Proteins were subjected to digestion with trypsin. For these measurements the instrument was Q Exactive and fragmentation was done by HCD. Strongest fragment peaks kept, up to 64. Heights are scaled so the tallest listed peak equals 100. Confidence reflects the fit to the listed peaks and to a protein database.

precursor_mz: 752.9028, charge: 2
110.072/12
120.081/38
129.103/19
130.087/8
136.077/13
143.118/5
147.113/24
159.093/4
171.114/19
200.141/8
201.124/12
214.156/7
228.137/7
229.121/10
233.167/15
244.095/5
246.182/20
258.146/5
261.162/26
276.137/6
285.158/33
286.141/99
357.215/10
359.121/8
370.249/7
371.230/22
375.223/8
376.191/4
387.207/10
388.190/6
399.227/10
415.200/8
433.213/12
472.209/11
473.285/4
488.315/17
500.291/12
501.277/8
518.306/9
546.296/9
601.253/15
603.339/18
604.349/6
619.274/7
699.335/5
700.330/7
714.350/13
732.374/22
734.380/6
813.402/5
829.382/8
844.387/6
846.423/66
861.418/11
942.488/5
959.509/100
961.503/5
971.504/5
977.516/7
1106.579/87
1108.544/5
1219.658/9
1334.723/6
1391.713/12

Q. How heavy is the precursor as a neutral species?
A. M = (m/z − 1.00728) × 2 = 1503.791 Da.

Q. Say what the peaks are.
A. immonium F at 120.08, y1-H2O at 129.10, y1-NH3 at 130.09, a2 at 143.12, y1 at 147.11, b2 at 171.11, int(LN-CO) at 200.14, int(N(deam)L-CO) at 201.12, int(LN) at 228.14, int(N(deam)L) at 229.12, int(LF-CO) at 233.17, int(NE) at 244.10, y2 at 246.18, a3 at 258.15, int(LF) at 261.16, b3 at 286.14, y3-H2O at 357.22, int(NED) at 359.12, a4 at 371.23, y3 at 375.22, int(N(deam)LF) at 376.19, b4 at 399.23, y7-NH3^2 at 415.20, int(GN(deam)LF) at 433.21, int(LNED) at 472.21, y4 at 488.32, b5 at 546.30, y5 at 603.34, y6 at 732.37, y7 at 846.42, y8-NH3 at 942.49, y8 at 959.51, y9 at 1106.58, y10 at 1219.66, y12 at 1391.71

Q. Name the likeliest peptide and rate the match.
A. LGN(deam)LFLNEDLEVK
Conf.: 99%

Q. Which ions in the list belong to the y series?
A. y1, y2, y3, y4, y5, y6, y7, y8, y9, y10 and y12.

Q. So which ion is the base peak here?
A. It is y8 at m/z 959.509: the last 8 residues (LNEDLEVK), charge 1+.